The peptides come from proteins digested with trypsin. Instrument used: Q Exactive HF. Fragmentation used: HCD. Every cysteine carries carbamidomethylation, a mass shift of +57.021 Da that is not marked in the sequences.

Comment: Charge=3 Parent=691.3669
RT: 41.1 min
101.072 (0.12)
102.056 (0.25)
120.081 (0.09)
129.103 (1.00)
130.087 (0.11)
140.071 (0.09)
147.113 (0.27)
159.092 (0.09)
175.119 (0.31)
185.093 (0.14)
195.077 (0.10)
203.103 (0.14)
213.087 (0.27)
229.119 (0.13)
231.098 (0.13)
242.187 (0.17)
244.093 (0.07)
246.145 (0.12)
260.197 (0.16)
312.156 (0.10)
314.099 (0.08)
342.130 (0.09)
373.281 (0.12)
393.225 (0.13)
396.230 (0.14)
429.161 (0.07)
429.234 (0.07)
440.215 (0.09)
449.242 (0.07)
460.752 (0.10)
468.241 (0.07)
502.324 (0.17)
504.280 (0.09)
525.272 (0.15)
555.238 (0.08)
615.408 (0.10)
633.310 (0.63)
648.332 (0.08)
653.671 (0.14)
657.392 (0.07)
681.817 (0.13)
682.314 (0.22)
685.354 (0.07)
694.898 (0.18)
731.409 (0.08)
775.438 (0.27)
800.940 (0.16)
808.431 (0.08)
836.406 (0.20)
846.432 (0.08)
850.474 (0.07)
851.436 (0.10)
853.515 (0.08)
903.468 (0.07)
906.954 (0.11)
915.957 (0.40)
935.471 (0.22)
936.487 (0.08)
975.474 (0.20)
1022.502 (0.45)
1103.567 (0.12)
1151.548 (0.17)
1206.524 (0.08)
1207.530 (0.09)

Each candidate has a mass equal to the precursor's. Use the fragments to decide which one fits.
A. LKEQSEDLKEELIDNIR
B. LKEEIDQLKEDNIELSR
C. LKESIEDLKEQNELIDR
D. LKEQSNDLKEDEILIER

It is B, LKEEIDQLKEDNIELSR. The b and y ion matches total 4 for A, 9 for B, 4 for C and 4 for D.

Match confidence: 99%
What each peak is:
ion	m/z
y1+	175.119
y4+	504.280
y6+	731.409
y7+	846.432
y8+	975.474
y9+	1103.567
y14++	851.436
y15++	915.957
y16+++	653.671
b2+	242.187
y15-H2O++	906.954
immonium Q	101.072
immonium E	102.056